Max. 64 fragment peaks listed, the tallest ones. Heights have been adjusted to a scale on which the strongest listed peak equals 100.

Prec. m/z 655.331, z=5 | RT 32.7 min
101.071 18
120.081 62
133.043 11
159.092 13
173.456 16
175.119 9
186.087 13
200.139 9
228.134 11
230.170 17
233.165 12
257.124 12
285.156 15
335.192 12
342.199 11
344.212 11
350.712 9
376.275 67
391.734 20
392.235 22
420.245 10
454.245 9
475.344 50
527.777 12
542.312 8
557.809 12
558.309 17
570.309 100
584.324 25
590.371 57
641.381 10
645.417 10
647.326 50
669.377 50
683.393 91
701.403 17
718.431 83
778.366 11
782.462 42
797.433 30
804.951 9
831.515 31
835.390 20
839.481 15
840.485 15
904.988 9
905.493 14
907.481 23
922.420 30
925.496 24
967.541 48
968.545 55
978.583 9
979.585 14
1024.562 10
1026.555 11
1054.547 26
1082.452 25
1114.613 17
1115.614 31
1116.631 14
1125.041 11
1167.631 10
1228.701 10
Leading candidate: (tmt)-GGPEVQQVPAGERPLWFIC(cam)SGMGTQWR (90%)
PTMs: a TMT 6/10/11-plex tag on the N-terminus and carbamidomethylation on C19 | Intensity explained: 35% | Cleavages seen: 12 of 26 | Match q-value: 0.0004 | Species: Homo sapiens | Neutral mass: 3271.619 Da
Assigned peaks:
  101.071 immonium Q
  120.081 immonium F
  133.043 immonium C(cam)
  159.092 immonium W
  175.119 y1
  230.170 whole tag
  344.212 b2
  542.312 a4
  570.309 b4
  641.381 a5
  647.326 y5
  669.377 b5
  778.366 y6
  797.433 b6
  835.390 y7
  907.481 b7-H2O
  922.420 y8
  925.496 b7
  1024.562 b8
  1082.452 y9
  1125.041 y19²⁺

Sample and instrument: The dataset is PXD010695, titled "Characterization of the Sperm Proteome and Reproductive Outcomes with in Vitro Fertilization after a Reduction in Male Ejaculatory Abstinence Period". Sampled organism(s): Homo sapiens. Recorded for this sample: material: sperm from semen; clinical group: normal. Protease: trypsin. Fragment spectra were generated by HCD and measured on Orbitrap Fusion.